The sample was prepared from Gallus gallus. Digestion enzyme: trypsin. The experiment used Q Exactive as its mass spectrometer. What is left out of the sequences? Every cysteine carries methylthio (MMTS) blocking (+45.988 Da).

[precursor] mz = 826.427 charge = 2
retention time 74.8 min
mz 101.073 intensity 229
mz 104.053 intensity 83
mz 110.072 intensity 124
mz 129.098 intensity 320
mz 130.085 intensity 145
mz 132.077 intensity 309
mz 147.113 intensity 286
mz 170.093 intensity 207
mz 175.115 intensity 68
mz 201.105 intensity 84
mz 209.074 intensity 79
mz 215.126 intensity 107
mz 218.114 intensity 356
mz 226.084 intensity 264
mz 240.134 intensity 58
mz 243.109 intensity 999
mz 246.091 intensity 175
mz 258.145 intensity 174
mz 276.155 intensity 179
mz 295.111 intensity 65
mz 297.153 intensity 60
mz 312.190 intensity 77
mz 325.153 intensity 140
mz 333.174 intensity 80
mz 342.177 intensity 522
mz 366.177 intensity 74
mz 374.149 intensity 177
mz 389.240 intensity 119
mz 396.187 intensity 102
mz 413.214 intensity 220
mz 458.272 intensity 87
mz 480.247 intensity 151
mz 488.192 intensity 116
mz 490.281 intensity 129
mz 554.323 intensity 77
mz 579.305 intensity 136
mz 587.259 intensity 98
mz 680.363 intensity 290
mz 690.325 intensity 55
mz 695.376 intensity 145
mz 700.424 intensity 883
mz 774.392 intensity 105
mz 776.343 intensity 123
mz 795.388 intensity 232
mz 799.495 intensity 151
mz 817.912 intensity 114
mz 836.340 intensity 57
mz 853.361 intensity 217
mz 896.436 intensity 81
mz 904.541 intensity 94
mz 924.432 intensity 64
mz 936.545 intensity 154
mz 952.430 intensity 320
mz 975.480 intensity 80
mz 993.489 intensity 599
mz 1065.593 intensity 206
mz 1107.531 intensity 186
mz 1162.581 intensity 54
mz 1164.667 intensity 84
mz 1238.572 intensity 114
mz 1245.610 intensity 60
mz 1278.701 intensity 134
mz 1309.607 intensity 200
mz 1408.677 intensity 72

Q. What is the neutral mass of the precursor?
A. Taking the proton mass 1.00728 off the m/z and then multiplying by 2 gives 1650.839 Da.

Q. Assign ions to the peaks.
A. 147.11 y1 +K, 276.16 y2 +E, 389.24 y3 +L, 700.42 y6 +PLT, 799.50 y7 +V, 936.55 y8 +H, 1065.59 y9 +E, 1164.67 y10 +V, 1278.70 y11 +N, 246.09 b2 +NM, 374.15 b3 +Q, 488.19 b4 +N, 587.26 b5 +V, 853.36 b7 +EH, 952.43 b8 +V, 130.09 y1-17, 258.15 y2-18, 695.38 y12-17^2, 836.34 b7-17, 1245.61 b11-18, 924.43 a8, 817.91 p-17^2, 312.19 int(PLT), 342.18 int(QNV), 366.18 int(VEH), 554.32 int(PLTLE), 104.05 Imm-M, 110.07 Imm-H

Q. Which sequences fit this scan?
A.
  NMQNVEHVPLTLEK	99%

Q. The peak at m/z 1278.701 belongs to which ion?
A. The peak at m/z 1278.701 is the ion y11, which here means the last 11 residues (NVEHVPLTLEK), charge 1+.

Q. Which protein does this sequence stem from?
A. Proteasome subunit beta 1 (PSMB1, A0A8V0XYZ5), residues 186 to 199.

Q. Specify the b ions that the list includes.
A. b2, b3, b4, b5, b7 and b8.

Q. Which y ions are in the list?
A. y1, y2, y3, y6, y7, y8, y9, y10 and y11.